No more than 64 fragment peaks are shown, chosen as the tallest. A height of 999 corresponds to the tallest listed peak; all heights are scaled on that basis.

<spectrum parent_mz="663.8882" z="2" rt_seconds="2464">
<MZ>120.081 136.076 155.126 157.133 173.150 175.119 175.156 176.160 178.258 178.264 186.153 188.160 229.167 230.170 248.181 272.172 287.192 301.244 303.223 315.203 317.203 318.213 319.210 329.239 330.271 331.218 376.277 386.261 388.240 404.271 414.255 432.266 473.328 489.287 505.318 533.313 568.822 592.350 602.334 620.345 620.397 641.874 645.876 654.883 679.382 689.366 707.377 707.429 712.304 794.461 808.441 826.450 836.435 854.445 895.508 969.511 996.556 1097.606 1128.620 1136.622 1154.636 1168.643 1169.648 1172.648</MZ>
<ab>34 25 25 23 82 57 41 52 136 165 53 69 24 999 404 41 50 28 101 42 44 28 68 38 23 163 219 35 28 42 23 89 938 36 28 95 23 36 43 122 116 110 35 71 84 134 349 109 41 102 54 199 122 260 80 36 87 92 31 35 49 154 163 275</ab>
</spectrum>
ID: (+229.16)-TTTSSFPK(+229.16)
Certainty: 0.99
Other contenders: none close
Calculated monoisotopic mass: 1325.7597 Da | Error: +1.6 ppm | Bonds covered: 7 of 7 | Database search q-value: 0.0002 | Order not fixed by the main ion series: none
Ions assigned:
immonium F	120.08
cleaved tag	230.17
a1	303.22
b1	331.22
y1	376.28
a2	404.27
b2-H2O	414.26
b2	432.27
y2	473.33
a3	505.32
b3	533.31
a4	592.35
b4-H2O	602.33
b4	620.35
y3	620.40
prec-H2O^2+	654.88
a5	679.38
b5-H2O	689.37
b5	707.38
y4	707.43
y5	794.46
a6	826.45
b6-H2O	836.44
b6	854.45
y6	895.51
y7	996.56

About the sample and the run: Biological source: Cricetulus griseus. The enzyme used for digestion was trypsin. MS/MS on Orbitrap Fusion Lumos, fragmentation by HCD.